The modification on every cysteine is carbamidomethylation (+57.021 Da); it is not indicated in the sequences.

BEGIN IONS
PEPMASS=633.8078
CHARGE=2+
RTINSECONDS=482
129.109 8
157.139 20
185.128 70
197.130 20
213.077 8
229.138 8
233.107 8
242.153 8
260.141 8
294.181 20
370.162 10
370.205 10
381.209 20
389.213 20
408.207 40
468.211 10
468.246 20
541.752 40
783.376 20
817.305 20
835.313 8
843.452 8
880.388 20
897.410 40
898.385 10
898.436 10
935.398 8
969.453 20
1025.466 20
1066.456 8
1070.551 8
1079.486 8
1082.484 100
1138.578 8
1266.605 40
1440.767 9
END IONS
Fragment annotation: y2+ +FK (294.181), y3+ +S (381.209), y4+ +S (468.246), y7+ +NNS (783.376), y8+ +N (897.410), y10+ +GA (1025.466), y11+ +G (1082.484), y11++ (541.752), b2+ +AL (185.128), b3+ +G (242.153), b5+ +GA (370.205), y8-NH3+ (880.388), prec+ (1266.605)
Best match: ALGGANNNSSSFK (0.99)
PTMs: none; Backbone bonds with an ion: 7 of 12; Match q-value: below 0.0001

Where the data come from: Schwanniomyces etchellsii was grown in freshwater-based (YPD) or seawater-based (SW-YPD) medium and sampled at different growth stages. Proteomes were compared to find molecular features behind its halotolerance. Experimental condition: organism: Schwanniomyces etchellsii; strain: CECT 11406; material: yeast cells. Protein cleavage by trypsin. Spectrometer: TripleTOF 6600+.